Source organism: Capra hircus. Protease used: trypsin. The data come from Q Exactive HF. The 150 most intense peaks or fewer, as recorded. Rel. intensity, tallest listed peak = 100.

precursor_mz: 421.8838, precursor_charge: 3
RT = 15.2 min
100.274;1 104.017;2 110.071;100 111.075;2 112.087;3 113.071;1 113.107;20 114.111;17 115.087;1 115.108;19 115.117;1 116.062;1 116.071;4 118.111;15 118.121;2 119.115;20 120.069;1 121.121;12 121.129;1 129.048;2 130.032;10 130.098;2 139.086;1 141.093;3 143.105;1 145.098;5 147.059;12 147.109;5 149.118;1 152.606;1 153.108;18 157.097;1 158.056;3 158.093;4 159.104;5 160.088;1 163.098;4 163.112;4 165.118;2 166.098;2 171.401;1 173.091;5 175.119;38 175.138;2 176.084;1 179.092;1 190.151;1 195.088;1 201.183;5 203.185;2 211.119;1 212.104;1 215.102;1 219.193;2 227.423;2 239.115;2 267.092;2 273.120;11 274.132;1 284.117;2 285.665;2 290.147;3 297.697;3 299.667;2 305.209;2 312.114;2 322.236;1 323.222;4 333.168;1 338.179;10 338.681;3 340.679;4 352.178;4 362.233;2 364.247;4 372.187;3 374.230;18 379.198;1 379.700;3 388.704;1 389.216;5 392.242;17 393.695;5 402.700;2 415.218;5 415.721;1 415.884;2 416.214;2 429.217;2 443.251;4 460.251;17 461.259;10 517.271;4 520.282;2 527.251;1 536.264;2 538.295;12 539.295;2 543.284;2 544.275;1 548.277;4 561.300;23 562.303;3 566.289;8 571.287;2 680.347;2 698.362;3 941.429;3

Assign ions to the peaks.
175.119 y1+ | 290.147 y2+ | 389.216 y3+ | 460.251 y4+ | 561.300 y5+ | 698.362 y6+ | 392.242 b1+ | 566.289 b2+ | 352.178 b3++ | 402.700 b4++ | 158.093 y1-NH3+ | 273.120 y2-NH3+ | 372.187 y3-NH3+ | 543.284 y5-H2O+ | 544.275 y5-NH3+ | 680.347 y6-H2O+ | 340.679 y6-H2O++ | 548.277 b2-H2O+ | 393.695 b4-H2O++ | 429.217 b5-H2O++ | 536.264 b7-H2O++ | 364.247 a1+ | 538.295 a2+ | 415.884 p-H2O+++ | 145.098 internal TA-CO | 173.091 internal TA | 211.119 internal HT-CO | 215.102 internal VD | 239.115 internal HT | 284.117 internal C[Propionamide]H-CO | 312.114 internal C[Propionamide]H | 110.071 imm(H) | 112.087 imm(R-NH3) | 113.107 reporter ion | 114.111 reporter ion | 115.108 reporter ion | 115.117 reporter ion | 118.111 reporter ion | 118.121 reporter ion | 119.115 reporter ion | 121.121 reporter ion | 111.075 imm(H) 13C | 461.259 y4+ 13C | 539.295 a2+ 13C | 562.303 y5+ 13C

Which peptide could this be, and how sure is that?
[iTRAQ8plex]-SC[Propionamide]HTAVDR
Est. probability: 0.90

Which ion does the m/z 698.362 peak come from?
m/z 698.362: y6+, the last 6 residues (HTAVDR), charge 1+.

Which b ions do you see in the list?
b1, b2, b3 and b4.

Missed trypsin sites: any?
None were missed.